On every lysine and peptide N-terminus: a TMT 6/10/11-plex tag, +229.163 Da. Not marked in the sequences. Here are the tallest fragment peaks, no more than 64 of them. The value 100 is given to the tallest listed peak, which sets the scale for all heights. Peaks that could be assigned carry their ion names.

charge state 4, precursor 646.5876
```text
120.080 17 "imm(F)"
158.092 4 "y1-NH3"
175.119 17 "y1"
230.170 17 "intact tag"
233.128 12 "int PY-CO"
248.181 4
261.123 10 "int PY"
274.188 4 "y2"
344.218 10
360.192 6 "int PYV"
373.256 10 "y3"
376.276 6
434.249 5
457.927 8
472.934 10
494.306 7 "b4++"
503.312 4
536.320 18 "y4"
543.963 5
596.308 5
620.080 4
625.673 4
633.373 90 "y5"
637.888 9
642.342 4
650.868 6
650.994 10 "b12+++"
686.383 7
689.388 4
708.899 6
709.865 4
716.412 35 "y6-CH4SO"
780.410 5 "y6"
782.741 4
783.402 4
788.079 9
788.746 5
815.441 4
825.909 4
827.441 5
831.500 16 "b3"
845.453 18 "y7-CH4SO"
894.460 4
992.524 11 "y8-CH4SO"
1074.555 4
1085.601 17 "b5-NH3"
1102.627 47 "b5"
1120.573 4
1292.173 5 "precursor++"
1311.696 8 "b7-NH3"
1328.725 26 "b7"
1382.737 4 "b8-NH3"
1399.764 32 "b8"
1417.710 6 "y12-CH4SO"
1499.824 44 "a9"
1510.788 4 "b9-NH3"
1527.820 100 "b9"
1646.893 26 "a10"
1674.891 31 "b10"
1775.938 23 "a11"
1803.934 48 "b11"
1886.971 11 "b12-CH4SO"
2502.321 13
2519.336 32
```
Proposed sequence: EKDRDPEAQFEM[Oxidation]PYVVR
Confidence in the match: 99%
Elemental formula: C108[13C]8H181N27[15N]2O35S
Calculated monoisotopic mass: 2582.3205 Da
Precursor mass error: +0.3 ppm
Matched intensity: 79%
Backbone bonds with an ion: 13 of 16
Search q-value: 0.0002
Protein: Protein arginine N-methyltransferase 5 (PRMT5, A0A8C0PPS3)
Taxon: Canis lupus
Observed mass: 2582.321 Da
Residues the ladder does not order: E1-D3, P6-E7

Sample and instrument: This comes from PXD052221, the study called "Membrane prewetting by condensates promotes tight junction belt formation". The specimen is from Canis lupus familiaris. Conditions of this sample: strain: MDCK-II. Digestion of the proteins employed trypsin. Mass spectrometer: Orbitrap Fusion Lumos.